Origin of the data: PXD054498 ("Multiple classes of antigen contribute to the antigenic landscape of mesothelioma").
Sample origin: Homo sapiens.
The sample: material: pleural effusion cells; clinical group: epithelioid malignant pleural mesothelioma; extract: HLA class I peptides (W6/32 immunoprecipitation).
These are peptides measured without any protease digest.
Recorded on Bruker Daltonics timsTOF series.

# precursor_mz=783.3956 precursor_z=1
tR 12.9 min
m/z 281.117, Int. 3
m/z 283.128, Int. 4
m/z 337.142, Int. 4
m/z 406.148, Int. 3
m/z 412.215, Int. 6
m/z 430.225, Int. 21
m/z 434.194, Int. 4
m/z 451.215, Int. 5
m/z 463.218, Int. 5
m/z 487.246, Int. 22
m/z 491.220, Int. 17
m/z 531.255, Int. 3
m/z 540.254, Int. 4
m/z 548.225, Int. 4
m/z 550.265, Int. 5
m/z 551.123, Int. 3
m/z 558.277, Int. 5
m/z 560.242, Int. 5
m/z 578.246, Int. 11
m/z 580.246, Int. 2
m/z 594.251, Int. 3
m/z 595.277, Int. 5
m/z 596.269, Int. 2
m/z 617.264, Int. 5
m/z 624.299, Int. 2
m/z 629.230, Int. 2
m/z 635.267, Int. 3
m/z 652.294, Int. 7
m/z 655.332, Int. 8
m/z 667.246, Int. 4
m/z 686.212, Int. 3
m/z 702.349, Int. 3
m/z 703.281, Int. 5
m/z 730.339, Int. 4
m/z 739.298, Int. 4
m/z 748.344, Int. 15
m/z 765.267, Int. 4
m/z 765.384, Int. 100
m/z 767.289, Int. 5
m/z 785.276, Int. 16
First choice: QPAGPGSGI
ID confidence: almost certain, 99%
Next best: n/a
Modifications: none
Chemical formula: C33H54N10O12
Bond coverage: 7 of 8
Species: Homo sapiens
Observed mass: 782.388 Da
Residues whose order the peaks leave open: G6-S7
Ions assigned: {"337.14": "b4-NH3", "412.22": "y5-H2O", "430.23": "y5", "434.19": "b5-NH3", "451.22": "b5", "487.25": "y6", "491.22": "b6-NH3", "558.28": "y7", "578.25": "b7-NH3", "595.28": "b7", "624.30": "a8", "635.27": "b8-NH3", "652.29": "b8", "655.33": "y8", "765.38": "precursor-H2O"}